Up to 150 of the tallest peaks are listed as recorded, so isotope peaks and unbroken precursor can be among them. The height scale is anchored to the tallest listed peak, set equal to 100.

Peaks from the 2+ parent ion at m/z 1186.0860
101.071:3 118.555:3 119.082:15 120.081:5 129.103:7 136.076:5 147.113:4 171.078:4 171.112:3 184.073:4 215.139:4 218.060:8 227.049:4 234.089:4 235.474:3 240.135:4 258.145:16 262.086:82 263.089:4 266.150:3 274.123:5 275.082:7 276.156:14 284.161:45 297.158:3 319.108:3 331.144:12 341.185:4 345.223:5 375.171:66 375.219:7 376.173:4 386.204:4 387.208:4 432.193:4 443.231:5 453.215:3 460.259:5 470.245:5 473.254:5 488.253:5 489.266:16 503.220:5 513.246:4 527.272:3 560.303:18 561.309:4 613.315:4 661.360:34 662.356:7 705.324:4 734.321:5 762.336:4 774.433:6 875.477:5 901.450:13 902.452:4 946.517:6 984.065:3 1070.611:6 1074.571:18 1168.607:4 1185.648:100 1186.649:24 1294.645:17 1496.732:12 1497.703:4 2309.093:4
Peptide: TC[Carbamidomethyl]LLGC[Carbamidomethyl]GITTGYGAATITANVEK (firm)
Molecular formula: C100H167N27O35S2
Monoisotopic mass: 2370.1559 Da
Share of listed intensity explained: 57%
Backbone bonds with an ion: 16 of 22
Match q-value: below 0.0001
Protein: S-(hydroxymethyl)glutathione dehydrogenase (NCU06652, Q1K6M8)
Observed mass: 2370.157 Da
Residues the ladder does not order: T1-C2, G5-G7, G11-Y12, G13-A14
Explained peaks: 129.103 (y1-H2O), 136.076 (Imm-Y), 147.113 (y1), 171.112 (int. LG), 215.139 (int. IT), 218.060 (int. GC[Carbamidomethyl]), 234.089 (a2), 258.145 (y2-H2O), 262.086 (b2), 263.089 (b2+i), 274.123 (int. C[Carbamidomethyl]L), 275.082 (int. GC[Carbamidomethyl]G), 276.156 (y2), 331.144 (int. LGC[Carbamidomethyl]), 375.171 (b3), 375.219 (y3), 376.173 (b3+i), 386.204 (int. TANV), 387.208 (int. C[Carbamidomethyl]LL), 432.193 (int. C[Carbamidomethyl]GIT), 460.259 (a4), 470.245 (b4-H2O), 488.253 (b4), 489.266 (y4), 527.272 (b5-H2O), 560.303 (y5), 561.309 (y5+i), 661.360 (y6), 762.336 (b7), 774.433 (y7), 875.477 (y8), 946.517 (y9), 1074.571 (y11), 1294.645 (y13), 1496.732 (y15)

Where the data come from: Taxon: Neurospora crassa. Sample details: strain: FGSC 2489; genotype: wild type; medium: Vogel's salts, pre-grown on 2% sucrose; treatment: D-xylose; dose: 2 mM; time: 2 minute. Proteolytic enzyme: trypsin. The instrument in this experiment was Q Exactive.